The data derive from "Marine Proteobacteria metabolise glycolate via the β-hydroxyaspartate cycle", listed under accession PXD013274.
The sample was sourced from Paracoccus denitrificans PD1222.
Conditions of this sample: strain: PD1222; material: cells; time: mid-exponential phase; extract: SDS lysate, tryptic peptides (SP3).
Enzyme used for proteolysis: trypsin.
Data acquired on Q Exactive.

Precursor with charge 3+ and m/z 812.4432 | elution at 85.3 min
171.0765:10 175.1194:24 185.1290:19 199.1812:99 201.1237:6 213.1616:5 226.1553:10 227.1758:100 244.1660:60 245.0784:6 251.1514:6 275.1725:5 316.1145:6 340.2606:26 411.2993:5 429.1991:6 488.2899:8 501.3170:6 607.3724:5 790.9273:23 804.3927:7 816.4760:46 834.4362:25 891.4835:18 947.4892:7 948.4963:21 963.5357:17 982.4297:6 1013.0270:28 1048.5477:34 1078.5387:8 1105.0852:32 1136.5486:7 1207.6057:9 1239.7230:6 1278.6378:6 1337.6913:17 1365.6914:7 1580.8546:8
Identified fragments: 244.1660 is y2 | 488.2899 is y4 | 1239.7230 is y11 | 1580.8546 is y14 | 790.9273 is y14^2+ | 834.4362 is y15^2+ | 948.4963 is y17^2+ | 1013.0270 is y18^2+ | 1048.5477 is y19^2+ | 1105.0852 is y20^2+ | 227.1758 is b2 | 340.2606 is b3 | 411.2993 is b4 | 226.1553 is y2-18 | 199.1812 is a2 | 185.1290 is internal LA | 201.1237 is internal LS | 245.0784 is internal ED | 316.1145 is internal AED | 429.1991 is internal LAED
Best candidate: LILAEDLSPEDLKRPAGEMLPK (confidence 0.90)
Modified residues: none
Theoretical neutral mass: 2434.3141 Da
Intensity explained: 71%
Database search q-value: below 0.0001
Source protein: ATPase associated with various cellular activities, AAA_5 (Pden_0548, A1AZG6)
Location: 232-253
Taxon: Paracoccus denitrificans
Precursor neutral mass: 2434.308 Da
Order not shown by the fragments: D6-L7, P9-D11, L12-E18, M19-L20, P21-K22
Probably co-isolated: TSASAEDFPAFIVNR, charge 2, m/z 812.90; its peaks: 175.1194 is y1 | 501.3170 is y4 | 816.4760 is y7 | 1207.6057 is y10 | 1365.6914 is y12